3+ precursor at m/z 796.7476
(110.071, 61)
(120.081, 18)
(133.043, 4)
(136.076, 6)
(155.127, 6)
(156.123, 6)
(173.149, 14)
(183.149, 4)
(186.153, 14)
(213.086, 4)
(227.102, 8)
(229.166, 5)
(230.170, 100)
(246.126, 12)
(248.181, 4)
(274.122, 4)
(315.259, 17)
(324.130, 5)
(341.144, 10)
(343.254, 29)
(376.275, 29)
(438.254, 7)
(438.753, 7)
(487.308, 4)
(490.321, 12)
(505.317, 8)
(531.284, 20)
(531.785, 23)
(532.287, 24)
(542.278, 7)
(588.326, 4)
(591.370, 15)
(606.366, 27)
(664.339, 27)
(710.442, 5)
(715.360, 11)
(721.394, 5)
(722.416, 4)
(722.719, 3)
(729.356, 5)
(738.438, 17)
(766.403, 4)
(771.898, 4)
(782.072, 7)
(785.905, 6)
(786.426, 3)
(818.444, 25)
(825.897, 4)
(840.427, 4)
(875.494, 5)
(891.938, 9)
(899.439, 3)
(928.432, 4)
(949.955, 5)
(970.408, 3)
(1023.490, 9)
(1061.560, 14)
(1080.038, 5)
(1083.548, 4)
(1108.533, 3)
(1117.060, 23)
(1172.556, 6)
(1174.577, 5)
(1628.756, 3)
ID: [TMT6plex]-LFTFHADIC[Carbamidomethyl]TLPDTEK[TMT6plex] and a sodium ion in place of a proton (+21.982 Da), position not fixed by the fragments
Estimated confidence: 90%
Protein's organism: Bos taurus
Measured neutral mass: 2387.221 Da
What each peak is:
376.28 → y1
505.32 → y2
606.37 → y3
721.39 → y4
818.44 → y5
825.90 → y12^2
899.44 → y13^2
949.96 → y14^2
1023.49 → y15^2
343.25 → b1
490.32 → b2
591.37 → b3
738.44 → b4
875.49 → b5
438.25 → b5^2
1083.55 → b7
542.28 → b7^2
729.36 → b10^2
785.91 → b11^2
891.94 → b13^2
487.31 → y2-H2O
1174.58 → y8-H2O
315.26 → a1
710.44 → a4
213.09 → internal PD
246.13 → internal IC[Carbamidomethyl]-CO
274.12 → internal IC[Carbamidomethyl]
110.07 → Imm-H
120.08 → Imm-F
133.04 → Imm-C(cam)
230.17 → tag ion
438.75 → b5^2 isotope

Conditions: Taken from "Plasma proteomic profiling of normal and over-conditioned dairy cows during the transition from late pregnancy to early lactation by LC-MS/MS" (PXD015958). Species of origin: Bos taurus. The study asks how the plasma proteome of dairy cows changes during the transition from late pregnancy to early lactation, and whether it differs between over-conditioned (high body condition score) and normal cows. Plasma from 5 cows per group at days -49, +7 and +21 relative to calving was measured by TMT 10plex quantitative proteomics, with a pooled internal standard in each plex. Sample details: strain: Holstein; material: blood plasma. The proteins underwent trypsin digestion. Instrument: Q Exactive Plus.